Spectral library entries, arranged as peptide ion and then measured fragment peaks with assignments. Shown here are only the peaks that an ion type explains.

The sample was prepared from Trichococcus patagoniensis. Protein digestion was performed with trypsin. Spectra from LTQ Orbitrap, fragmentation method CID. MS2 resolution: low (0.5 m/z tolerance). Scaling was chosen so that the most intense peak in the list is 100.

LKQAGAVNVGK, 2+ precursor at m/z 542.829
242.09  9.8% <b2>
370.18  23.2% <b3>
424.09  4.0% <b4-17>
441.15  6.1% <b4>
486.21  20.9% <y10^2>
533.53  16.8% <p-18^2>
644.30  29.8% <y7>
668.16  4.4% <b7>
715.15  42.9% <y8>
782.38  3.1% <b8>
826.33  37.2% <y9-17>
843.30  100.0% <y9>
844.26  4.7% <y9+i>
881.30  11.1% <b9>
938.33  4.5% <b10>
Reliability: 99%

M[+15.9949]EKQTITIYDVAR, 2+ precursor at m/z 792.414
345.25  17.1% <y3>
405.11  14.5% <b3>
460.29  11.7% <y4>
516.07  11.0% <b4-17>
533.04  43.2% <b4>
623.24  34.8% <y5>
634.25  17.2% <b5>
654.30  42.2% <y11^2>
736.21  18.1% <y6>
746.98  38.0% <b6>
747.88  12.9% <b6+i>
783.61  73.8% <p-18^2>
837.30  74.6% <y7>
838.28  41.8% <y7+i>
943.44  12.2% <b8-18>
950.35  54.2% <y8>
1051.54  100.0% <y9>
1052.43  27.9% <y9+i>
1162.38  14.1% <y10-17>
1179.56  41.1% <y10>
1180.57  35.3% <y10+i>
1239.37  37.9% <b10>
Reliability: 99%

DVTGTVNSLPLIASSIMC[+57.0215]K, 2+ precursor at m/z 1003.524
555.01  7.8% <b6-18>
638.36  6.5% <y5>
724.90  25.9% <y6>
755.90  7.2% <b8-18>
796.11  30.6% <y7>
796.98  10.2% <y7+i>
869.24  30.5% <b9-18>
870.38  14.0% <b9-18+i>
887.22  68.7% <b9>
896.29  10.5% <y17^2>
909.50  11.4% <y8>
1119.55  100.0% <y10>
1120.51  29.8% <y10+i>
1192.29  15.2% <b12-18>
1210.27  35.9% <b12>
1211.30  6.5% <b12+i>
1232.30  11.4% <y11>
1281.30  8.5% <b13>
1282.31  7.8% <b13+i>
1319.37  10.2% <y12>
1433.66  10.3% <y13>
1532.58  14.4% <y14>
Reliability: 99%